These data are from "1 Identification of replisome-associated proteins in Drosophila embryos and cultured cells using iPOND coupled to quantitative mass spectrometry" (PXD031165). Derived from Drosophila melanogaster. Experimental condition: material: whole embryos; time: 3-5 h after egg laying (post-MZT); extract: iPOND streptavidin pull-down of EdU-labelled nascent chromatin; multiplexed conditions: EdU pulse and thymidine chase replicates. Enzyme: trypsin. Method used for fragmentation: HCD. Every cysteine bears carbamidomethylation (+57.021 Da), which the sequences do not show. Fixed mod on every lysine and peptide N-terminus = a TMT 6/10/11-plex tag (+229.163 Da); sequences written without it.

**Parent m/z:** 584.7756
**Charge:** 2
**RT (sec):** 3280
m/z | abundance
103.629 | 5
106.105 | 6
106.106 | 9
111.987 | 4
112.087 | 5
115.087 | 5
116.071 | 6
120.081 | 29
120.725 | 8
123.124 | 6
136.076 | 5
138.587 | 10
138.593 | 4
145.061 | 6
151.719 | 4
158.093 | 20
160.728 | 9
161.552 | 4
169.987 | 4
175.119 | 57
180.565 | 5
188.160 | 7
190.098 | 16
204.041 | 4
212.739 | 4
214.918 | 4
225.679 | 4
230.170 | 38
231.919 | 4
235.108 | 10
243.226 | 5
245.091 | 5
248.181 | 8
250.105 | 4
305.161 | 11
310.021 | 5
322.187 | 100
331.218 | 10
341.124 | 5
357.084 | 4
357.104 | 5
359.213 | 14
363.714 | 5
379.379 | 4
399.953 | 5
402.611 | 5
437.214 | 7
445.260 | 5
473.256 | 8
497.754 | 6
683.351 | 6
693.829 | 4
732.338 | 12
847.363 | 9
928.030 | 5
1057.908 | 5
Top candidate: ENSGDDFR (confident)
Modifications: only the fixed ones | Theoretical neutral mass: 1167.5359 Da | Precursor error: +0.6 ppm | Share of listed intensity explained: 59% | Cleavages seen: 5 of 7 | Species: Drosophila melanogaster | Observed mass: 1167.537 Da | Residues the ladder does not order: S3-D5
Fragment matches: y1 = 175.12, y2 = 322.19, y3 = 437.21, b1 = 359.21, b2 = 473.26, b5 = 732.34, b6 = 847.36, y1-NH3 = 158.09, y2-NH3 = 305.16, a1 = 331.22, a2 = 445.26, int SG = 145.06, Imm-R-NH3 = 112.09, Imm-F = 120.08, cleaved tag = 230.17